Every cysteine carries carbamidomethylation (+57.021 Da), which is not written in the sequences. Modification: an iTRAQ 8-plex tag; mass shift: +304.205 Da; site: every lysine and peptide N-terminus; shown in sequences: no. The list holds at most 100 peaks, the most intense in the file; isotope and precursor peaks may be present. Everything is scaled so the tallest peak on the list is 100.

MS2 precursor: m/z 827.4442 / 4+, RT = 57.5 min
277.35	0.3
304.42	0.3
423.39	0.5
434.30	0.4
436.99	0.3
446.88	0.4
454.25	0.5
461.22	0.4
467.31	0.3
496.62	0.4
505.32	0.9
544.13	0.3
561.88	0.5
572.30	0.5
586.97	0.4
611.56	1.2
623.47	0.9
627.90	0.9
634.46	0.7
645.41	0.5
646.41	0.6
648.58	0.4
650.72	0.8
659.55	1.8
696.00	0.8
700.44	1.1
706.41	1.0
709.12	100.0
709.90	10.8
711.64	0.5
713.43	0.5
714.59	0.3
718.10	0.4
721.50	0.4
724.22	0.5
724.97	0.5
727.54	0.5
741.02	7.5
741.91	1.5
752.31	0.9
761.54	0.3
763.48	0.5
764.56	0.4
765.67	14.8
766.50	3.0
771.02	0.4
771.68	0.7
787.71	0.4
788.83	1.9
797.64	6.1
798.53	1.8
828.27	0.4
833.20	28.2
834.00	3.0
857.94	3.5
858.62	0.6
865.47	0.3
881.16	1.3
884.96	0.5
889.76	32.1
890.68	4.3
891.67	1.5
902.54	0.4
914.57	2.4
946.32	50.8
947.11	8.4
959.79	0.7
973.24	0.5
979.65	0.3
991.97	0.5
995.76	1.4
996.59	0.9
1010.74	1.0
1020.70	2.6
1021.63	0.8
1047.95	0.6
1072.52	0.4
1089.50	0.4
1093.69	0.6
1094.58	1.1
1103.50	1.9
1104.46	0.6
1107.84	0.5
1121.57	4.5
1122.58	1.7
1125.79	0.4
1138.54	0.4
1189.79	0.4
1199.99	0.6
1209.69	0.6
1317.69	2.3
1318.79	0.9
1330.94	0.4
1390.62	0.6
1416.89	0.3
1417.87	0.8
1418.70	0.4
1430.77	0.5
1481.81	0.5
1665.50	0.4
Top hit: TVEEGAETPVYLALLPPDATEPHGQLVR, probable
Modifications: only the fixed ones; Calculated monoisotopic mass: 3305.7450 Da; Backbone bonds with an ion: 8 of 27; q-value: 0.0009; From protein: Carbonyl reductase [NADPH] 3 (Cbr3, B2GV72); Location: 243-270; Precursor neutral mass: 3305.748 Da; Order taken from the database: T1-E7, P9-V10, P16-R28
Fragment annotation: y13++ 709.12; b11++ 741.02; y14++ 765.67; b12++ 797.64; b13++ 833.20; y16++ 857.94; b14++ 889.76; b15++ 946.32; b7+ 1020.70; b7+ isotope 1021.63; b8+ 1121.57; b8+ isotope 1122.58; b10+ 1317.69; b10+ isotope 1318.79

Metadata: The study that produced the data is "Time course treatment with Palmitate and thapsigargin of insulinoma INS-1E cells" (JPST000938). The sample material stems from Rattus rattus. Sample conditions: material: INS-1E insulinoma cells; strain: INS-1E. The protein sample was treated with trypsin for digestion. Peptides were fragmented with CID and the spectra were recorded on LTQ Orbitrap Velos. Fragment m/z values are accurate only to about 0.5.